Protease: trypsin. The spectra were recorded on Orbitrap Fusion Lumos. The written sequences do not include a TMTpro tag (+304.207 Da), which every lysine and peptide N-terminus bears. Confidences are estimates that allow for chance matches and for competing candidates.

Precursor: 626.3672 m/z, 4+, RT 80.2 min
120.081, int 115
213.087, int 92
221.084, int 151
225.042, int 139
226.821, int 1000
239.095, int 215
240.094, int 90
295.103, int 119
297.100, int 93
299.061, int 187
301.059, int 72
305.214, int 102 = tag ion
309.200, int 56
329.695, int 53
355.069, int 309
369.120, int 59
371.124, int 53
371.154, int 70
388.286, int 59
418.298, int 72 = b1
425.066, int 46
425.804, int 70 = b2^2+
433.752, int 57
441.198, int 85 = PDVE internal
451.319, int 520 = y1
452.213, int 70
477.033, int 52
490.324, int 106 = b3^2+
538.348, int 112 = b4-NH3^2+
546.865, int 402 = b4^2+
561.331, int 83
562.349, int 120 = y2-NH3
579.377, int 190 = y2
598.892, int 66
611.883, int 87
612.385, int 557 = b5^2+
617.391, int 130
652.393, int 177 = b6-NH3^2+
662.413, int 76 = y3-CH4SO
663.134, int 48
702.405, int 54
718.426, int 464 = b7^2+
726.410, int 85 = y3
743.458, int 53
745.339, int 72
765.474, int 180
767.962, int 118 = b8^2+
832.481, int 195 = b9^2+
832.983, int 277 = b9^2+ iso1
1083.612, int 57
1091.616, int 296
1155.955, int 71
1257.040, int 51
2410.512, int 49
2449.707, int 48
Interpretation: LKELMPDVELM[+15.9949]QK - 99%
Modified residues: oxidation on M11
Elemental formula: C93[13C]21H195N19[15N]6O31S2
Monoisotopic mass: 2501.4419 Da
Error: -0.9 ppm
Backbone bonds with an ion: 11 of 12
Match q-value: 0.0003
Observed mass: 2501.440 Da
Residues the ladder does not order: P6-D7